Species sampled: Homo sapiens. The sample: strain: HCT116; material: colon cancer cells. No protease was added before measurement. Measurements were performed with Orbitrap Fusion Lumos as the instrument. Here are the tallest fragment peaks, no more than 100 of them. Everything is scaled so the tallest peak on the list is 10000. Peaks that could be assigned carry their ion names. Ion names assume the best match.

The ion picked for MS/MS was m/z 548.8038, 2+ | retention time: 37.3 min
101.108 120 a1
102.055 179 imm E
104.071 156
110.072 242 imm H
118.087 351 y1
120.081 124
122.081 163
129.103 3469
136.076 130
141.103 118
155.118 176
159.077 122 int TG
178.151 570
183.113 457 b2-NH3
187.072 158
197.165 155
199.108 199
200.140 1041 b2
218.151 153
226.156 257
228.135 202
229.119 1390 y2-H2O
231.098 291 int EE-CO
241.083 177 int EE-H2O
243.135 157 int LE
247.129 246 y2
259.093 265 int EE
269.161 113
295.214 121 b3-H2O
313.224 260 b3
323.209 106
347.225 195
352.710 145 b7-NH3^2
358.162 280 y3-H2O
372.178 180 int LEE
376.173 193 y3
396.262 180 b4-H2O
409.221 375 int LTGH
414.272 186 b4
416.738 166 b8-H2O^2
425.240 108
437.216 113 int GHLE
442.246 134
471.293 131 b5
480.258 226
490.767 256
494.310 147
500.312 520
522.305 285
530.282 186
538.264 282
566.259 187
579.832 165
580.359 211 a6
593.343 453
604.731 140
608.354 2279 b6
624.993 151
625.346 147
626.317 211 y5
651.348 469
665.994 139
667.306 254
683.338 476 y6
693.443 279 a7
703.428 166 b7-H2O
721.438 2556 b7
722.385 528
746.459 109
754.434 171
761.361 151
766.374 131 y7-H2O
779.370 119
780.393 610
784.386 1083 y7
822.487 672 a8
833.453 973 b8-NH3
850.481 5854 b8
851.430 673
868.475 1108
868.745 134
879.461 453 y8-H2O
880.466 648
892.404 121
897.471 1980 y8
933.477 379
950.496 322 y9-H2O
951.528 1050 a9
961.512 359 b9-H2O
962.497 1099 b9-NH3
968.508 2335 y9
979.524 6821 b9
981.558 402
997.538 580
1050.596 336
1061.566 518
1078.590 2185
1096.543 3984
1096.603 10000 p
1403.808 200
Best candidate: KALTGHLEEV - firm
Formula: C48H81N13O16 | Theoretical neutral mass: 1095.5924 Da | Precursor mass error: +0.6 ppm | Explained intensity: 66% | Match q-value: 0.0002 | Protein: Annexin A1 (ANXA1, P04083) | Residues: 98-107 | Organism: Homo sapiens | Precursor neutral mass: 1095.593 Da